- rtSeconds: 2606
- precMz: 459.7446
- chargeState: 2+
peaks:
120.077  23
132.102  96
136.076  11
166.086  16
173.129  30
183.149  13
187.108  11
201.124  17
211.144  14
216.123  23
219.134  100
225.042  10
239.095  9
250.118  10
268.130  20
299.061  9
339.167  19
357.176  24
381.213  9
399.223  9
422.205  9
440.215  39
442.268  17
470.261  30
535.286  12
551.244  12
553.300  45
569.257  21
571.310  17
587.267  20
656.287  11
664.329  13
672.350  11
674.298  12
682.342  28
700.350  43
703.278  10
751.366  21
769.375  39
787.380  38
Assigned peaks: y1 at 132.102 | y2 at 219.134 | b2 at 211.144 | b4 at 399.223 | b5 at 470.261 | b6 at 571.310 | b7 at 700.350 | b8 at 787.380 | y2-H2O at 201.124 | b4-H2O at 381.213 | b6-H2O at 553.300 | b7-H2O at 682.342 | b8-H2O at 769.375 | a2 at 183.149 | a5 at 442.268 | PSTA internal at 357.176 | PSTATE internal at 587.267
Interpretation: LPSTATESL [95%]
Mods: none | Calculated monoisotopic mass: 917.4706 Da | Matched intensity: 61% | Cleavages seen: 6 of 8 | Protein's organism: Homo sapiens

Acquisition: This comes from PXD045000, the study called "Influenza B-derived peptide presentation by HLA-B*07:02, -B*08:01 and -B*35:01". organism=Homo sapiens. Conditions of this sample: strain: C1R.B*35:01; material: B-lymphoblastoid cells; genotype: transfected with HLA-B*35:01; treatment: uninfected; extract: HLA class I peptides immunopurified with W6/32 antibody; fraction: pool 3. The peptides were analyzed without enzymatic digestion. The measurements were made on Q Exactive.